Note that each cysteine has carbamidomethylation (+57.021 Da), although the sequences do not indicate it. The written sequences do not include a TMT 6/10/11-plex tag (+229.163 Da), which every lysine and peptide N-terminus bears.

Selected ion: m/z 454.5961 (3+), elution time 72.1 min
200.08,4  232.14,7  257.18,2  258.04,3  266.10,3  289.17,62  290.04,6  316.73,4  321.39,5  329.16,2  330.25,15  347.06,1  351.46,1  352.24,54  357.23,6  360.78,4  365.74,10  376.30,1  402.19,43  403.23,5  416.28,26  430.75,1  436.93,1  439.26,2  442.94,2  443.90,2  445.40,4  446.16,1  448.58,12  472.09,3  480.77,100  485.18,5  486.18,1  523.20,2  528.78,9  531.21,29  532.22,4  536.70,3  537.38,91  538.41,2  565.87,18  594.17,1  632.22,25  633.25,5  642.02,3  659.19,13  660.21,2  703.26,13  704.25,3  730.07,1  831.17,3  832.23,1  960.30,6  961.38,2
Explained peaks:
232.14  y2 +GR
289.17  y3 +G
402.19  y4 +L
531.21  y5 +E
266.10  y5^2+
659.19  y6 +Q
330.25  y6^2+
365.74  y7^2+ +A
485.18  b3 +LAA
632.22  b4 +F
703.26  b5 +A
352.24  b5^2+
831.17  b6 +Q
416.28  b6^2+
960.30  b7 +E
480.77  b7^2+
537.38  b8^2+ +L
565.87  b9^2+ +G
528.78  b8-H2O^2+ or b8-NH3^2+
448.58  precursor-H2O^3+
403.23  y4 isotope
486.18  b3 isotope
532.22  y5 isotope
633.25  b4 isotope
660.21  y6 isotope
704.25  b5 isotope
832.23  b6 isotope
961.38  b7 isotope
Likeliest peptide: LAAFAQELGGR [99%]
Modifications: only the fixed ones
Formula: C58[13C]4H101N16[15N]O17
Calculated mass: 1360.7666 Da
Matched intensity: 89%
Backbone bonds with an ion: 7 of 10
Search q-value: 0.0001
Source protein: Vacuolar protein sorting-associated protein 51 homolog (Vps51, Q3UVL4)
Residues: 337-347
Measured neutral mass: 1360.766 Da
Residues the ladder does not order: L1-A3, G10-R11

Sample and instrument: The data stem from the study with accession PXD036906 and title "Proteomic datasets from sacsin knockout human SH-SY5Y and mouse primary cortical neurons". Species: Mus musculus. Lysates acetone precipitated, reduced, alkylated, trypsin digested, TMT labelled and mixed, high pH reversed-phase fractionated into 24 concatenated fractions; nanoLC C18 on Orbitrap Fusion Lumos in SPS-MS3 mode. For digestion, trypsin was used. Tandem mass spectra were obtained by CID. Fragment tolerance: 0.5 m/z.